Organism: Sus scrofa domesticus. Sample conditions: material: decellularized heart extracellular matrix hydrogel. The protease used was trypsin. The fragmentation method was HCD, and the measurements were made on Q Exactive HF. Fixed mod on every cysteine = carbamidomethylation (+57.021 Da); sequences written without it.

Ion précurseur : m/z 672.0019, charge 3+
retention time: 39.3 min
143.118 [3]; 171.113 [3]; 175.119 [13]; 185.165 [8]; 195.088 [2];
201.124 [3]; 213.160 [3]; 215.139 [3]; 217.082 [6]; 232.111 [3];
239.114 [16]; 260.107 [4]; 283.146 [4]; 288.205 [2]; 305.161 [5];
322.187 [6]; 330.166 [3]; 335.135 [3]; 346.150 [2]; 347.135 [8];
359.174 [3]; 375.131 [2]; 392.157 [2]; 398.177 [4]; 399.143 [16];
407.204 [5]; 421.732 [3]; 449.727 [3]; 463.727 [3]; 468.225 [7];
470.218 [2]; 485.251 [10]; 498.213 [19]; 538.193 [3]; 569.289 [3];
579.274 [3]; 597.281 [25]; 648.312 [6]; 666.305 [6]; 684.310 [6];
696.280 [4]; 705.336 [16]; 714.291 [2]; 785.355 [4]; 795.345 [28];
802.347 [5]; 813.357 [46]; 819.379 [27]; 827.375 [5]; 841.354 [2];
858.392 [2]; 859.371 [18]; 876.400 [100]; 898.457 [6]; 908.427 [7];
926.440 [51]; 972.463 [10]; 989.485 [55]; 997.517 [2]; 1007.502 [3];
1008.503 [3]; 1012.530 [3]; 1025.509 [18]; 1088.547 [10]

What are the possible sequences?
THCVVSELVIGNGYYFR
Assignment confidence: 0.99
Alternative assignments: none

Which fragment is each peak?
175.119 is y1 | 322.187 is y2 | 485.251 is y3 | 648.312 is y4 | 705.336 is y5 | 819.379 is y6 | 876.400 is y7 | 989.485 is y8 | 1088.547 is y9 | 239.114 is b2 | 399.143 is b3 | 498.213 is b4 | 597.281 is b5 | 684.310 is b6 | 813.357 is b7 | 926.440 is b8 | 463.727 is b8^2 | 1025.509 is b9 | 305.161 is y2-17 | 468.225 is y3-17 | 802.347 is y6-17 | 859.371 is y7-17 | 972.463 is y8-17 | 579.274 is b5-18 | 666.305 is b6-18 | 795.345 is b7-18 | 398.177 is b7-18^2 | 908.427 is b8-18 | 1007.502 is b9-18 | 470.218 is a4 | 569.289 is a5 | 997.517 is a9 | 143.118 is int. IG-28 | 171.113 is int. IG | 185.165 is int. LV-28 | 213.160 is int. LV | 217.082 is int. SE | 232.111 is int. CV-28 | 260.107 is int. CV | 330.166 is int. SEL | 335.135 is int. NGY | 359.174 is int. CVV | 392.157 is int. GNGY | 1008.503 is b9-18+i

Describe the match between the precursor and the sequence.
We calculate m/z 671.9999, so the error is +3.0 ppm.